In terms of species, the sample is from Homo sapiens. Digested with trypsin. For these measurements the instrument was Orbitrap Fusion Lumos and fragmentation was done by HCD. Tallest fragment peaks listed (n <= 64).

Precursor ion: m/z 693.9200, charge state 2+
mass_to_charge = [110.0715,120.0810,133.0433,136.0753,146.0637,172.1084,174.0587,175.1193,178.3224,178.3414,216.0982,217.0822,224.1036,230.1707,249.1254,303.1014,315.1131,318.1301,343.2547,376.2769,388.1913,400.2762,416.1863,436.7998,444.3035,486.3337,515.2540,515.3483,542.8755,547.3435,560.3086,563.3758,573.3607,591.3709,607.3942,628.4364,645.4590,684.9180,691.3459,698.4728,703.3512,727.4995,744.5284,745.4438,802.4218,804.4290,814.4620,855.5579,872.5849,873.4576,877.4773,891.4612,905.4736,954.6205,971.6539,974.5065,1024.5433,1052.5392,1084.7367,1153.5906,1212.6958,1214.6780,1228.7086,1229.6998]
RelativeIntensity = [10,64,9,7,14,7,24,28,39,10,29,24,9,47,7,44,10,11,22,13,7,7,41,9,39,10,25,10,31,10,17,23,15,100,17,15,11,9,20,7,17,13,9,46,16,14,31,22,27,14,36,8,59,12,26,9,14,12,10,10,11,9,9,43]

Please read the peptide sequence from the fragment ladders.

The 2+ precursor at m/z 693.9200 corresponds to a neutral mass of 1385.825 Da.

Reading from the C-terminal end, the y series starts at water plus a proton (19.018):
y1 175.1193: +156.1015 = R
y3 645.4590: +470.3397 = possibly K(+229.16) + L/I
y4 744.5284: +99.0694 = V
y5 872.5849: +128.0565 = Q
y6 971.6539: +99.0690 = V
y7 1084.7367: +113.0828 = L/I
From the final y ion to the full peptide (MH+): 302.10 = a gap, not read here

b series from the N-terminal end, starting value H+ (1.007):
b1 174.0587: +173.0514 = M with the terminal +42.01
b2 303.1014: +129.0427 = E
b3 416.1863: +113.0849 = L/I
b4 515.2540: +99.0677 = V

These steps get as far as [Acetyl]-MELVQV(470.3397 Da)R, leaving the gaps open. L stands for leucine or isoleucine, which have the same mass.

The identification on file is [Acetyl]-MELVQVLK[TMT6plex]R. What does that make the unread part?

470.3397: LK[TMT6plex], 470.342 by calculation
Peptide mass: 1385.827 Da (calculated).

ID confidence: confident
Matched peaks: a1 at 146.0637, b1 at 174.0587, y1 at 175.1193, cleaved tag at 230.1707, b2 at 303.1014, a3 at 388.1913, b3 at 416.1863, y5(2+) at 436.7998, y6(2+) at 486.3337, b4 at 515.2540, y2-NH3 at 515.3483, y7(2+) at 542.8755, y8(2+) at 607.3942, y3-NH3 at 628.4364, y3 at 645.4590, precursor-H2O(2+) at 684.9180, int. QVLK[TMT6plex] at 698.4728, y4-NH3 at 727.4995, y4 at 744.5284, y5-NH3 at 855.5579, y5 at 872.5849, y6-NH3 at 954.6205, y6 at 971.6539, y7 at 1084.7367